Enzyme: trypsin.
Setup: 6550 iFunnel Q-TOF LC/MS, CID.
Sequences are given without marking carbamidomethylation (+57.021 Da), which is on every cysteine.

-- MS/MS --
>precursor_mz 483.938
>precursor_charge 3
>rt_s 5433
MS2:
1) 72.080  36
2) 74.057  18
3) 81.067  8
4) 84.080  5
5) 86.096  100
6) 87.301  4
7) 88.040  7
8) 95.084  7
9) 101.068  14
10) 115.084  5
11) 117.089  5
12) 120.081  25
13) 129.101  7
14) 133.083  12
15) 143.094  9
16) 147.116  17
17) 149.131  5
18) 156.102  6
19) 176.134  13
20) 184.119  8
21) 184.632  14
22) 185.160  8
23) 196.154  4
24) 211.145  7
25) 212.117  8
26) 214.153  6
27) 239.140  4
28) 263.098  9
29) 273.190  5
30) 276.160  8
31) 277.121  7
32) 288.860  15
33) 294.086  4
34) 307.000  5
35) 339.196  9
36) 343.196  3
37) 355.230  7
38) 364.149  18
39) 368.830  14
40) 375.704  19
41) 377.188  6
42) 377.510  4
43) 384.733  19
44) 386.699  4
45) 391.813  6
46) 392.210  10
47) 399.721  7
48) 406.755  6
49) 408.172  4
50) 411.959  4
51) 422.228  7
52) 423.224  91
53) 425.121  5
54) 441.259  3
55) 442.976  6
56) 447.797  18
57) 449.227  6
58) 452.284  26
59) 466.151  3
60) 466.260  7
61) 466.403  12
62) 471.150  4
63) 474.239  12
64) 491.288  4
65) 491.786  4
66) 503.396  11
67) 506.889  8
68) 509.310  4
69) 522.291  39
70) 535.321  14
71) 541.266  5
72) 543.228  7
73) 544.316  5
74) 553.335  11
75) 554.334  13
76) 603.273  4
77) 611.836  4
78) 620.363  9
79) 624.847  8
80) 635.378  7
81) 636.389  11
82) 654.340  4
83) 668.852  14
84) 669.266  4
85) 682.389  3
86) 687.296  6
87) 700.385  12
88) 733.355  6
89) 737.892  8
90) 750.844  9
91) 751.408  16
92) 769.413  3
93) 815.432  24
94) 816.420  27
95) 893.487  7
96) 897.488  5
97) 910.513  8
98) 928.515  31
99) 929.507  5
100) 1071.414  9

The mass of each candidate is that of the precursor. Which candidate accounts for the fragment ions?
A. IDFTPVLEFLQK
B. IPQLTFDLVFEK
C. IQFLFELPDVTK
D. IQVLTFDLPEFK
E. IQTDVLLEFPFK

Selected: B, IPQLTFDLVFEK.

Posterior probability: 99%
Identified fragments: V immonium (72.080) | K-NH3 immonium (84.080) | L/I immonium (86.096) | D immonium (88.040) | F immonium (120.081) | y1-H2O (129.101) | b2 (211.145) | y3++ (212.117) | y2 (276.160) | int. FE (277.121) | b3 (339.196) | int. QLT (343.196) | int. TFD (364.149) | y6++ (375.704) | y3 (423.224) | b4 (452.284) | y4 (522.291) | b5-H2O (535.321) | b5 (553.335) | y5 (635.378) | y11++ (668.852) | b6-H2O (682.389) | b7 (815.432) | y7 (897.488) | b8-H2O (910.513) | b8 (928.515)